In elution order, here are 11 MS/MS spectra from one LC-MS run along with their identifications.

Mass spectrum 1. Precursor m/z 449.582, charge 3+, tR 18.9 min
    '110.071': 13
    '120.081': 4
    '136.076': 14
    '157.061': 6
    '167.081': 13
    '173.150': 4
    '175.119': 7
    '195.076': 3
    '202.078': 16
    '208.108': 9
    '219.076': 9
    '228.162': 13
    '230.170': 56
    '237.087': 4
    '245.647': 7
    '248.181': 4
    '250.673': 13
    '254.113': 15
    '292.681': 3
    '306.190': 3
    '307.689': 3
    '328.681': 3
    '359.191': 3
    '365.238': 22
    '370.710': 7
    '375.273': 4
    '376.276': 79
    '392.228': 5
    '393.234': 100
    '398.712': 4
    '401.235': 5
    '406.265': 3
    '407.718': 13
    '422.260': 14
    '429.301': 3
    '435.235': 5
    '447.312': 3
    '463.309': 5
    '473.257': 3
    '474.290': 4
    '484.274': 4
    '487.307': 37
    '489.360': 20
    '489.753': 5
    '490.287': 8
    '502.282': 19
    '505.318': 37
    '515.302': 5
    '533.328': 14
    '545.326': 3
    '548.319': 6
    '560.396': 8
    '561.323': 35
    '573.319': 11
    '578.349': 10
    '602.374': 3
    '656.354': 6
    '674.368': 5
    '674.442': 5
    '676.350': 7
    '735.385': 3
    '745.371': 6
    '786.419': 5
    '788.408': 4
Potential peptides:
- (tmt)-YPADS(-h2o)PEK(tmt): 85%
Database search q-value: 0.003
Residues whose order the peaks leave open: none
Annotated peaks: b1 at 393.234, y1 at 376.276, intact tag at 230.170, y2-18 at 487.307, y2 at 505.318, b3 at 561.323, a1 at 365.238, immonium Y at 136.076, a3 at 533.328, int(S(-h2o)P) at 167.081, b2 at 490.287, b4 at 676.350, b5 at 745.371, y5 at 786.419, y3 at 602.374, y3-18^2 at 292.681

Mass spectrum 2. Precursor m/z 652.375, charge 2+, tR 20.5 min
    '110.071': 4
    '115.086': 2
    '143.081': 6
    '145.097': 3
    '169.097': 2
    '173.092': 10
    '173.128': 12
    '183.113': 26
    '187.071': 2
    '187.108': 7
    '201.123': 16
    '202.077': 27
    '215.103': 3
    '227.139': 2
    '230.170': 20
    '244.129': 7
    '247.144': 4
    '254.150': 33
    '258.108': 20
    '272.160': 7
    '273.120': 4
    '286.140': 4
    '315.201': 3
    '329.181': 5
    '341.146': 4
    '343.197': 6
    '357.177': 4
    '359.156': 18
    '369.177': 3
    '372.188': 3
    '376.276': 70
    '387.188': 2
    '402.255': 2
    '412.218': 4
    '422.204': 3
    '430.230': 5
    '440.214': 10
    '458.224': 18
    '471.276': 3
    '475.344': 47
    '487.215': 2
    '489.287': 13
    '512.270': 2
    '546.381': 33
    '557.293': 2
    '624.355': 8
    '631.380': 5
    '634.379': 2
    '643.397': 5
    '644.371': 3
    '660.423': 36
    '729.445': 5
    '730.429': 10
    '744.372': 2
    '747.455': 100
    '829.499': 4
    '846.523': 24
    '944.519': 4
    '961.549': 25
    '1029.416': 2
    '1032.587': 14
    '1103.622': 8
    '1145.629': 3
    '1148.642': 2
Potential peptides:
- VTAADVSNAVK(tmt): 99%
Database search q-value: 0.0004
Residues whose order the peaks leave open: V1-T2
Annotated peaks: y5 at 747.455, y1 at 376.276, y2 at 475.344, y4 at 660.423, b3-18 at 254.150, y3 at 546.381, b2-18 at 183.113, y7 at 961.549, y6 at 846.523, intact tag at 230.170, int(AAD) at 258.108, b5 at 458.224, int(TAAD) at 359.156, b2 at 201.123, y8 at 1032.587, a2 at 173.128, y5-17 at 730.429, int(TA) at 173.092, b5-18 at 440.214, y9 at 1103.622, b3 at 272.160, int(TAA) at 244.129, int(VS) at 187.108, int(AA) at 143.081, b4 at 343.197, a5 at 430.230, y4-17 at 643.397, y5-18 at 729.445, int(SNA) at 273.120, y6-17 at 829.499, int(AADV) at 357.177, y7-17 at 944.519, int(ADV) at 286.140, int(TA-28) at 145.097, a4 at 315.201, int(DV) at 215.103, int(VSNA) at 372.188, int(VS-18) at 169.097, b6 at 557.293, int(AA-28) at 115.086, int(AD) at 187.071

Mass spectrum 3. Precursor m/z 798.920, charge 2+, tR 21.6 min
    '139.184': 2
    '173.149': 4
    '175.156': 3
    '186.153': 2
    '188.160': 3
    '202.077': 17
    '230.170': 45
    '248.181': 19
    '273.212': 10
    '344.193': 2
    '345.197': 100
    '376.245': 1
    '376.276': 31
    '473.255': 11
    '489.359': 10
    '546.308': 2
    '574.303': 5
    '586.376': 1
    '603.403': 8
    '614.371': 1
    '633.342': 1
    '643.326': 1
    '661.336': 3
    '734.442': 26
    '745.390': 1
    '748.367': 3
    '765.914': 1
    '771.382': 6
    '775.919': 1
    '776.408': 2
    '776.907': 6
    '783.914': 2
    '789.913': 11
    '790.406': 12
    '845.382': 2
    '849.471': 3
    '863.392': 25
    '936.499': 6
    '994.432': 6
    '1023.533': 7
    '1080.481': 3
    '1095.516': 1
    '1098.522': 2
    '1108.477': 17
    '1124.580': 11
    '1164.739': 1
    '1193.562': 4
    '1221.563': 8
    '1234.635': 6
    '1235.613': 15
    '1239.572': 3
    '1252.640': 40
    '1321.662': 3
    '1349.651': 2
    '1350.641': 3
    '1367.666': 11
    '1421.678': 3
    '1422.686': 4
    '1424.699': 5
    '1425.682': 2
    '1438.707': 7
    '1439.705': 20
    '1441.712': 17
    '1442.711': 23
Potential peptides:
- (tmt)-N(deam)QTSSDMNIK(tmt): 99%
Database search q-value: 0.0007
Residues whose order the peaks leave open: none
Annotated peaks: b1 at 345.197, intact tag at 230.170, y9 at 1252.640, y1 at 376.276, y4 at 734.442, b6 at 863.392, b8 at 1108.477, y9-17 at 1235.613, precursor-17^2 at 790.406, b2 at 473.255, precursor-18^2 at 789.913, y8 at 1124.580, y2 at 489.359, y3 at 603.403, b9 at 1221.563, y7 at 1023.533, y9-18 at 1234.635, y6 at 936.499, b7 at 994.432, b3 at 574.303, a9 at 1193.562, y5 at 849.471, b4 at 661.336, a8 at 1080.481, b5 at 748.367, a3 at 546.308, b6-18 at 845.382, a4 at 633.342, b4-18 at 643.326, y3-17 at 586.376

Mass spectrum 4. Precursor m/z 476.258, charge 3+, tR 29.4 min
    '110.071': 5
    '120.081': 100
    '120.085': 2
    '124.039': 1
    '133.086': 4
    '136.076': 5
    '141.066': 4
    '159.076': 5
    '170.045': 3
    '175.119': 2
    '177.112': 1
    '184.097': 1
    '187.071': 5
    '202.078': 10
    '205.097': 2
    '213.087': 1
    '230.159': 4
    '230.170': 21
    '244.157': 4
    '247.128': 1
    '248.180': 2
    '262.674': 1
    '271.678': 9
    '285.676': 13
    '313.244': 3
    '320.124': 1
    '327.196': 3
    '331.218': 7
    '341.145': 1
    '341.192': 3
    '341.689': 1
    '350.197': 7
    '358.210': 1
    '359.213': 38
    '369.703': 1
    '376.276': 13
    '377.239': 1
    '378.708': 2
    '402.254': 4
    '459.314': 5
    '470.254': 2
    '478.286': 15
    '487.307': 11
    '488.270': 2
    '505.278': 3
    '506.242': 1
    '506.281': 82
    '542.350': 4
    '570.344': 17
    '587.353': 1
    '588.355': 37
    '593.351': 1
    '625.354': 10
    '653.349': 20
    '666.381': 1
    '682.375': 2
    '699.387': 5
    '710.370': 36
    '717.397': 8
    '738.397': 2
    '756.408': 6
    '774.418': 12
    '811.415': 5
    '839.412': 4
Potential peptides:
- (tmt)-EFFGEET(-h2o)K(tmt): 90%
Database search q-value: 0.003
Residues whose order the peaks leave open: none
Annotated peaks: immonium F at 120.081, b2 at 506.281, b1 at 359.213, y3 at 588.355, b4 at 710.370, intact tag at 230.170, b3 at 653.349, y3-18 at 570.344, a2 at 478.286, y3-18^2 at 285.676, y1 at 376.276, y5 at 774.418, a3 at 625.354, y4 at 717.397, y4-18^2 at 350.197, a1 at 331.218, y5-18 at 756.408, a5 at 811.415, y2 at 459.314, int(GE) at 187.071, int(GE-28) at 159.076, y4-18 at 699.387, b5 at 839.412, y2^2 at 230.159, a4 at 682.375, y5-18^2 at 378.708, precursor-18^3 at 470.254, int(FG) at 205.097, b2-18 at 488.270, int(ET(-h2o)) at 213.087

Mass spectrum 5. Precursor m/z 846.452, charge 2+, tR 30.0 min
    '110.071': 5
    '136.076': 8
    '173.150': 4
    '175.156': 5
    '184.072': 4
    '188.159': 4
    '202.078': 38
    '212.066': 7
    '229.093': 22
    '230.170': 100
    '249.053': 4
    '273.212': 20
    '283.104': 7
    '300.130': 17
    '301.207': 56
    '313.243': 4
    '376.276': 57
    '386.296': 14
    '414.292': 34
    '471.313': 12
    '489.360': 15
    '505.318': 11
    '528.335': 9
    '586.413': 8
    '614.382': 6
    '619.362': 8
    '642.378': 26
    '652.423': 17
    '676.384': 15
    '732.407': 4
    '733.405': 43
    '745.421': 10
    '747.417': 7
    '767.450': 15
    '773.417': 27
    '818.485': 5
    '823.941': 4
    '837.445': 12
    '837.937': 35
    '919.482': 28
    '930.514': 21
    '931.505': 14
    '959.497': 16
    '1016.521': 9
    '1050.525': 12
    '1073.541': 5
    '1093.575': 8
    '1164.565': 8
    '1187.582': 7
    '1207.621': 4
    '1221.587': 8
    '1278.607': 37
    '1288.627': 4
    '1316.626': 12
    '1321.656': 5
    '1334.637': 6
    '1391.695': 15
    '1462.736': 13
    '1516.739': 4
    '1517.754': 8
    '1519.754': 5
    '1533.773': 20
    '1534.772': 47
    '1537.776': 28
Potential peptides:
- (tmt)-AIGGNMWGGNEK(tmt): 99%
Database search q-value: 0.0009
Residues whose order the peaks leave open: none
Annotated peaks: intact tag at 230.170, y1 at 376.276, b1 at 301.207, y5 at 733.405, y10 at 1278.607, precursor-17^2 at 837.937, b2 at 414.292, y6 at 919.482, b6 at 773.417, b5 at 642.378, int(GGN) at 229.093, a1 at 273.212, b7 at 959.497, y11 at 1391.695, y4 at 676.384, a2 at 386.296, a7 at 931.505, y7 at 1050.525, b3 at 471.313, b11 at 1316.626, precursor-18^2 at 837.445, y2 at 505.318, a6 at 745.421, b4 at 528.335, b8 at 1016.521, y8 at 1164.565, y9 at 1221.587, y3 at 619.362, b10 at 1187.582, a5 at 614.382, b9 at 1073.541, a11 at 1288.627

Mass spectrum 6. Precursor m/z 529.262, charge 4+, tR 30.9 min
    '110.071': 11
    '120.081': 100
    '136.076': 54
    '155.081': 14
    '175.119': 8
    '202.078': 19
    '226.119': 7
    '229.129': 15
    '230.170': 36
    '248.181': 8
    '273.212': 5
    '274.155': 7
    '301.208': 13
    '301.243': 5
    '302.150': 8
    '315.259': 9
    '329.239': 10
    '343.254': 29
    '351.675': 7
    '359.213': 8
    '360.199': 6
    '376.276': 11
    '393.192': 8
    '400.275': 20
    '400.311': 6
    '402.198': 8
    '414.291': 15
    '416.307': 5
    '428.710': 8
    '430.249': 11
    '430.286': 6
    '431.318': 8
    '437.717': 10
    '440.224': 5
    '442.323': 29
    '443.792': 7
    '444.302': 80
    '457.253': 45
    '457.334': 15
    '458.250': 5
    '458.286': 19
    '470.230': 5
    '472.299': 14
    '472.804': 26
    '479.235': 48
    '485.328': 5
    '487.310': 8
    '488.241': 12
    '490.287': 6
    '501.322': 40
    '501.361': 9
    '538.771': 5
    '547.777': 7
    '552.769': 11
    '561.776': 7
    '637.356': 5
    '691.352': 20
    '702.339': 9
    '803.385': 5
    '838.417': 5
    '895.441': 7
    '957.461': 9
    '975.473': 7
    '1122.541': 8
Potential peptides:
- (tmt)-YHGN(deam)TATFPGFYAPQGR: 95%
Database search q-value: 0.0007
Residues whose order the peaks leave open: Y1-N4, Y12-A13, Q15-G16
Annotated peaks: immonium F at 120.081, immonium Y at 136.076, b7-18^2 at 479.235, y4 at 457.253, intact tag at 230.170, y6 at 691.352, y4^2 at 229.129, int(PG) at 155.081, b7^2 at 488.241, immonium H at 110.071, b8-18^2 at 552.769, b6^2 at 437.717, b4 at 702.339, b7-18 at 957.461, b6-18^2 at 428.710, b8 at 1122.541, int(FPG) at 302.150, b5^2 at 402.198, b5-18^2 at 393.192, y1 at 175.119, int(PQ) at 226.119, b4^2 at 351.675, y8 at 895.441, b8^2 at 561.776, b7 at 975.473, y3 at 360.199, b5 at 803.385, y4-17 at 440.224, y7 at 838.417

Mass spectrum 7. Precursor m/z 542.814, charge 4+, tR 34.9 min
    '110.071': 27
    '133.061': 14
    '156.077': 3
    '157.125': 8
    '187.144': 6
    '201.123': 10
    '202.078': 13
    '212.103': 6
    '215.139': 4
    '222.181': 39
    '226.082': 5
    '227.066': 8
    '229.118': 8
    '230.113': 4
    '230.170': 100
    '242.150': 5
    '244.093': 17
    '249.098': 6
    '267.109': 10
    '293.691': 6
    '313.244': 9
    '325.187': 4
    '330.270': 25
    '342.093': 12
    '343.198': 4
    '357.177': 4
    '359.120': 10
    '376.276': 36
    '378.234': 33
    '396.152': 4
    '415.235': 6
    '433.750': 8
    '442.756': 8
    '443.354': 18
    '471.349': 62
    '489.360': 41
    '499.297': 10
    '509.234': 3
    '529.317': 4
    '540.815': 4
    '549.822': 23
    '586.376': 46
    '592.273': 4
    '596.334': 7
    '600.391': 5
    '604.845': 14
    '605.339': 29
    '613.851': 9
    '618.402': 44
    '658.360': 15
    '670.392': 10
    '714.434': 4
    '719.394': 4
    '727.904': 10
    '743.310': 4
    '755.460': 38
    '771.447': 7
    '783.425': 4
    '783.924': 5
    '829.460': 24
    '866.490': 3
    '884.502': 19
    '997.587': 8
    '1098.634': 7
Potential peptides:
- K(tmt)LDQDLQTLEHELK(tmt): 98%
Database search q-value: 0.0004
Residues whose order the peaks leave open: K1-L2
Annotated peaks: intact tag at 230.170, b2 at 471.349, b3 at 586.376, y3 at 618.402, y2 at 489.360, y4 at 755.460, y1 at 376.276, y4^2 at 378.234, y8-17^2 at 605.339, immonium H at 110.071, a1 at 330.270, b5 at 829.460, y7^2 at 549.822, y5 at 884.502, a2 at 443.354, int(DQ) at 244.093, y8-18^2 at 604.845, y9^2 at 670.392, int(EH) at 267.109, y6^2 at 499.297, int(LD-28) at 201.123, int(DQD) at 359.120, y10^2 at 727.904, y8^2 at 613.851, int(LD) at 229.118, y5^2 at 442.756, y5-18^2 at 433.750, y6 at 997.587, y7 at 1098.634, int(QT-18) at 212.103, b3^2 at 293.691, b5^2 at 415.235, int(EH-18) at 249.098, int(TL-28) at 187.144, y3-18 at 600.391, int(LQ) at 242.150, y11-17^2 isotope at 783.924, int(LDQ) at 357.177, y11-17^2 at 783.425, int(LQT-18) at 325.187, y7-18^2 at 540.815, int(LQT) at 343.198, int(TL) at 215.139, int(QT) at 230.113, b4 at 714.434, y10-17^2 at 719.394, int(EHE) at 396.152, y5-18 at 866.490, int(LEHE) at 509.234

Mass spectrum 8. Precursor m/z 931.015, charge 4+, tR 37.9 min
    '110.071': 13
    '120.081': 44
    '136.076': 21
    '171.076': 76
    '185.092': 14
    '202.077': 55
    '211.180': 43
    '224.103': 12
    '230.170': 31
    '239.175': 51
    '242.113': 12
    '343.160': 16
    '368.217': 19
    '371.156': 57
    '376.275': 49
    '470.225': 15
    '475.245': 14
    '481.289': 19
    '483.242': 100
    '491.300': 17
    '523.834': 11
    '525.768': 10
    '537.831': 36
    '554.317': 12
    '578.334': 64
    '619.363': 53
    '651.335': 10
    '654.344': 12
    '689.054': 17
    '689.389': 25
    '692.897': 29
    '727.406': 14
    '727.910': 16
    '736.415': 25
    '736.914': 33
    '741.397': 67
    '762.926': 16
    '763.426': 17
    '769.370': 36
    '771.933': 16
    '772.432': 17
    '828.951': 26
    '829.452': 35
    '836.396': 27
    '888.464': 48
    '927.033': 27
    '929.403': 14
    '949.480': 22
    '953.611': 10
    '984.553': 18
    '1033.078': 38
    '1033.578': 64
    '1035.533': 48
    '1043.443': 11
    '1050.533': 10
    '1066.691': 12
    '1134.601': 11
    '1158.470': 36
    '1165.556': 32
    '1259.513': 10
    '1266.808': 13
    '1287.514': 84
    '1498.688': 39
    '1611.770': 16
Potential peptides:
- (tmt)-K(tmt)GSETLYFSANPN(deam)GEAETVTVLLK(tmt)PNPR: 85%
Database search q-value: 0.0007
Residues whose order the peaks leave open: K1-T5, G14-V19, T20-V21, L23-R28
Annotated peaks: y17^2 isotope at 1033.578, b7^2 at 619.363, immonium F at 120.081, y17^2 at 1033.078, b6^2 at 537.831, b11^2 isotope at 829.452, b9^2 isotope at 736.914, intact tag at 230.170, b8^2 at 692.897, y15^2 at 927.033, b11^2 at 828.951, y17^3 isotope at 689.389, b9^2 at 736.415, immonium Y at 136.076, b5^2 at 481.289, y16^2 at 984.553, b10-18^2 isotope at 763.426, b10^2 isotope at 772.432, y17^3 at 689.054, b10-18^2 at 762.926, b10^2 at 771.933, b9-18^2 isotope at 727.910, b9-18^2 at 727.406, y9 at 1266.808, y7 at 1066.691, y6 at 953.611

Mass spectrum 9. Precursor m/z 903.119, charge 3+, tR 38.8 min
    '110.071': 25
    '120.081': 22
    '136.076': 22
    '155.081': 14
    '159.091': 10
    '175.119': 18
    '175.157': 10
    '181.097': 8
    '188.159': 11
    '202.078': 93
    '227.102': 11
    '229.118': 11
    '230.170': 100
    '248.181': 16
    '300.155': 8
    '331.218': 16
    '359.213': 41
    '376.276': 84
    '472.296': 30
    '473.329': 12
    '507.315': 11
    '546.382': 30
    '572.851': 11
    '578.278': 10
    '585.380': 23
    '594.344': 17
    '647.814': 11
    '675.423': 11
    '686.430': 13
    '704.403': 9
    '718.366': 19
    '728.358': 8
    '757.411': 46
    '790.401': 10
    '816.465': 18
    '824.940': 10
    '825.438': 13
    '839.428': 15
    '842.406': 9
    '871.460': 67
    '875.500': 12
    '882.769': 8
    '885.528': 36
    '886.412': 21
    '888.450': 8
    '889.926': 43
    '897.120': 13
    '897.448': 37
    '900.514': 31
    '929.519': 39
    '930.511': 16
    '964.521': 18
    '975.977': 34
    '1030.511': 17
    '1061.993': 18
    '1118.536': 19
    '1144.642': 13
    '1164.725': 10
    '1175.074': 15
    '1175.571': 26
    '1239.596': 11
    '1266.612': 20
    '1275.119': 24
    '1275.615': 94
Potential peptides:
- (tmt)-ELLTQDINQEIETGDYSMK(tmt), carrying a sodium ion in place of a proton (+21.982 Da) at an undetermined site: 90%
Annotated peaks: intact tag at 230.170, y1 at 376.276, y4 at 757.411, y13^2 at 889.926, b1 at 359.213, b6 at 929.519, precursor-17^3 at 897.448, b2 at 472.296, y18^2 isotope at 1175.571, b3 at 585.380, immonium Y at 136.076, y17^2 at 1118.536, y16^2 at 1061.993, y7 at 1030.511, y3 at 594.344, a1 at 331.218, y18^2 at 1175.074, precursor-18^3 at 897.120, b4 at 686.430, y2 at 507.315, y9^2 at 647.814

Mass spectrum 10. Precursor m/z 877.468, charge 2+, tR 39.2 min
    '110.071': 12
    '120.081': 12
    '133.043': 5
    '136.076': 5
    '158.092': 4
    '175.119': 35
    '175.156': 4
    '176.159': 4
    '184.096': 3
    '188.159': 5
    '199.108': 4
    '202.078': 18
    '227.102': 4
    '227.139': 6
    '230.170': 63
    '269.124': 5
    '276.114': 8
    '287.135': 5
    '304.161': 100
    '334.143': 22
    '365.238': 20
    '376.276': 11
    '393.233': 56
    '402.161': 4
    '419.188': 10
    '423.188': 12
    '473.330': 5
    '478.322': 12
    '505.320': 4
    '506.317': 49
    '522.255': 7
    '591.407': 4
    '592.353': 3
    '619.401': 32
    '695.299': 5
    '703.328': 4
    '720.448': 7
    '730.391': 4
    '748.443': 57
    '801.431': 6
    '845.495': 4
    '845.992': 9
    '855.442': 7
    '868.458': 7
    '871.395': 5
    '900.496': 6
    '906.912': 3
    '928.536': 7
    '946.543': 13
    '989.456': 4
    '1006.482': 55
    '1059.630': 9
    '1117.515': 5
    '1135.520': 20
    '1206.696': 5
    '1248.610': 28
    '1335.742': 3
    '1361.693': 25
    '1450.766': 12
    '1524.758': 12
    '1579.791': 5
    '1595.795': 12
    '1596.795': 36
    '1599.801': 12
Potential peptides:
- (tmt)-YIIEPTIFEDER: 99%
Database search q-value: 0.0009
Residues whose order the peaks leave open: none
Annotated peaks: y2 at 304.161, intact tag at 230.170, b4 at 748.443, b1 at 393.233, y8 at 1006.482, b2 at 506.317, y1 at 175.119, b3 at 619.401, y10 at 1248.610, y11 at 1361.693, y9 at 1135.520, a1 at 365.238, b6 at 946.543, immonium F at 120.081, b10 at 1450.766, a2 at 478.322, y3 at 419.188, b7 at 1059.630, b6-18 at 928.536, a4 at 720.448, precursor-18^2 at 868.458, immonium Y at 136.076, y9-18 at 1117.515, y2-17 at 287.135, y5 at 695.299, b8 at 1206.696, b5 at 845.495, y1-17 at 158.092, int(EP) at 227.102, a3 at 591.407, int(PTIFED) at 703.328, int(PT) at 199.108, y8-17 at 989.456, y3-17 at 402.161, b9 at 1335.742

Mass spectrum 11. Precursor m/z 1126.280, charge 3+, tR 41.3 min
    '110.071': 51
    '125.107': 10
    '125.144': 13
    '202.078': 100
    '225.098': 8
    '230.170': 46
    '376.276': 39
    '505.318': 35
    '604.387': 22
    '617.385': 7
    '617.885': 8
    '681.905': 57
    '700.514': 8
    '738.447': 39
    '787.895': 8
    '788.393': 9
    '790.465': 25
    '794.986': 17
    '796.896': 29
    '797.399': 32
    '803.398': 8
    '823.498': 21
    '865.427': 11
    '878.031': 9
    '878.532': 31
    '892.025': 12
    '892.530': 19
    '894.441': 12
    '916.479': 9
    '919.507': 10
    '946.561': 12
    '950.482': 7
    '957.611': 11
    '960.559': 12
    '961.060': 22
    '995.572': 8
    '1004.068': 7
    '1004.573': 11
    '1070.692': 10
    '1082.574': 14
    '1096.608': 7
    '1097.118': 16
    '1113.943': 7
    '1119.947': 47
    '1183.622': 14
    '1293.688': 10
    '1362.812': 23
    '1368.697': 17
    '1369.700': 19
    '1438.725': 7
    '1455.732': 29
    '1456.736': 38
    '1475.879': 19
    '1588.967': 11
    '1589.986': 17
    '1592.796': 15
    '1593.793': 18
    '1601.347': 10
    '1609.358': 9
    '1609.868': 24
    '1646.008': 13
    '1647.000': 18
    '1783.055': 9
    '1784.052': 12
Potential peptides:
- (tmt)-LK(tmt)QELYEIIGHHSGQTYEWVEK(tmt) isolated at M+2: 99%
Residues whose order the peaks leave open: L1-K2, Q3-E4, G14-Q15
Annotated peaks: b7^2 at 681.905, immonium H at 110.071, precursor-17^3 at 1119.947, intact tag at 230.170, y1 at 376.276, b8^2 at 738.447, y10 isotope at 1456.736, y2 at 505.318, y11^2 isotope at 797.399, y11^2 at 796.896, y10 at 1455.732, y4 at 790.465, b7 at 1362.812, y3 at 604.387, b12^2 isotope at 961.060, b10^2 at 823.498, y9 isotope at 1369.700, b11^2 isotope at 892.530, b8 at 1475.879, b10 isotope at 1647.000, y11 isotope at 1593.793, y9 at 1368.697, b9^2 at 794.986, b15^2 isotope at 1097.118, y11 at 1592.796, y7 at 1183.622, y6 at 1082.574, b10 at 1646.008, b11^2 at 892.025, b11 isotope at 1784.052, b12^2 at 960.559, b4 at 957.611, y12^2 at 865.427, b13^2 isotope at 1004.573, b9 at 1588.967, y5 at 919.507, b5 at 1070.692, y11-17^2 at 788.393, b11 at 1783.055, b2 at 700.514, y11-18^2 at 787.895, b13-17^2 at 995.572, int(HS) at 225.098, b6^2 isotope at 617.885, b15^2 at 1096.608, y14^2 at 950.482, b6^2 at 617.385, b13^2 at 1004.068

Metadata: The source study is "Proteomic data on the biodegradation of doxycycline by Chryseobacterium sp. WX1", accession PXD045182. Derived from Chryseobacterium sp. P567. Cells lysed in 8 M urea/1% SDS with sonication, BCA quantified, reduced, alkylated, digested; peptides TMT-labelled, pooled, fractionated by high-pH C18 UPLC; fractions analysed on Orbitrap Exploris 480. Conditions of this sample: strain: WX1; material: cells; time: 24 h; medium: doxycycline degradation medium. Peptides were produced with trypsin as the protease. The peptide ions were fragmented by HCD; the mass spectrometer was Orbitrap Exploris 480.